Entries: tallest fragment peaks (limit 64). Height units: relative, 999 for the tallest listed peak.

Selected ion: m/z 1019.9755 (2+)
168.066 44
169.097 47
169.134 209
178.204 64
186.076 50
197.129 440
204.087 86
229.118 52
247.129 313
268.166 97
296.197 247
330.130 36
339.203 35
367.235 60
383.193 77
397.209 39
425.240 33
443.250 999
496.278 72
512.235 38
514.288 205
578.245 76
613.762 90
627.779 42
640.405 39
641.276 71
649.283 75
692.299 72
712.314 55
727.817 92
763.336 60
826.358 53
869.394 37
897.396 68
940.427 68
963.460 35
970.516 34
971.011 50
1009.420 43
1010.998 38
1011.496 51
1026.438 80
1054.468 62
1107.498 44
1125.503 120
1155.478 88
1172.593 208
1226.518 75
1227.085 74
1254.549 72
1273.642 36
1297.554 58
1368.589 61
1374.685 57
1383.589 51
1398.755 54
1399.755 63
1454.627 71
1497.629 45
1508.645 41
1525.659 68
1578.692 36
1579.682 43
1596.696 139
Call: EVPAVDEEANAEEAAAPVVE - high, 98%
Molecular formula: C86H135N21O36 | Theoretical neutral mass: 2037.9379 Da | Mass error: -0.7 ppm | Share of listed intensity explained: 65% | Bond coverage: 13 of 19 | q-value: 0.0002 | From protein: Uncharacterized protein (LOC112274277, A0A2K1IR35) | Measured neutral mass: 2037.936 Da | Order not fixed by the main ion series: E1-V2, P3-A4, D6-E8, P17-V18, V19-E20
Assigned peaks: internal PA at 169.10 | internal VP-CO at 169.13 | internal VP at 197.13 | b(2)+ at 229.12 | y(2)+ at 247.13 | internal VPA at 268.17 | internal PVV at 296.20 | internal EEA at 330.13 | internal AAPV at 339.20 | internal VPAV at 367.24 | internal PAVD at 383.19 | b(4)+ at 397.21 | y(4)-H2O+ at 425.24 | y(4)+ at 443.25 | b(5)+ at 496.28 | internal PAVDE at 512.24 | y(5)+ at 514.29 | internal PAVDEE at 641.28 | b(8)+ at 869.39 | b(9)+ at 940.43 | b(10)+ at 1054.47 | b(11)-H2O+ at 1107.50 | b(11)+ at 1125.50 | b(12)+ at 1254.55 | b(13)+ at 1383.59 | b(14)+ at 1454.63 | b(15)-NH3+ at 1508.65 | b(15)+ at 1525.66 | b(16)-H2O+ at 1578.69 | b(16)-NH3+ at 1579.68 | b(16)+ at 1596.70

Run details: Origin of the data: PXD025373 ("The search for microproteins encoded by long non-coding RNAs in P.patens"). Material from Physcomitrium patens was analysed. Undigested sample; no protease applied. Fragmentation was carried out by HCD, with Q Exactive HF as the instrument.